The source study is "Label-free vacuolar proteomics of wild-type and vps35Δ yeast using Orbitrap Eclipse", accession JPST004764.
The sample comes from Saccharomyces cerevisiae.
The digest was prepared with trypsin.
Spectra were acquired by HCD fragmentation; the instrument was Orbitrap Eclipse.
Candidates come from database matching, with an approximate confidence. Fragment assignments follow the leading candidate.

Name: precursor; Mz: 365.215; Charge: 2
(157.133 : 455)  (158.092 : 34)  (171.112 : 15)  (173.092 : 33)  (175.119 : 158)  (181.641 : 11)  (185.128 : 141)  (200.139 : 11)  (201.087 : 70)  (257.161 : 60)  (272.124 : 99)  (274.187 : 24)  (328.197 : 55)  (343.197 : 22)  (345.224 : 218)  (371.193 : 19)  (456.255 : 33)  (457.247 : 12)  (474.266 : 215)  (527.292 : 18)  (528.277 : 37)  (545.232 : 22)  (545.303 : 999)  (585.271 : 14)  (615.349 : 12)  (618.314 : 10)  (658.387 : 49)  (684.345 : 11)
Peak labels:
- a(2)+, 157.133
- y(1)-NH3+, 158.092
- int(AV), 171.112
- int(AE-CO), 173.092
- y(1)+, 175.119
- b(2)+, 185.128
- int(AE), 201.087
- y(2)-NH3+, 257.161
- int(AEA), 272.124
- y(2)+, 274.187
- y(3)-NH3+, 328.197
- y(3)+, 345.224
- int(AEAV), 371.193
- y(4)-H2O+, 456.255
- y(4)+, 474.266
- y(5)-H2O+, 527.292
- y(5)-NH3+, 528.277
- y(5)+, 545.303
- y(6)+, 658.387
Potential peptides:
  ALAEAVR, 99%
Explained intensity: 96%; Bond coverage: 6 of 6; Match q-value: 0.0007; Residues whose order the peaks leave open: none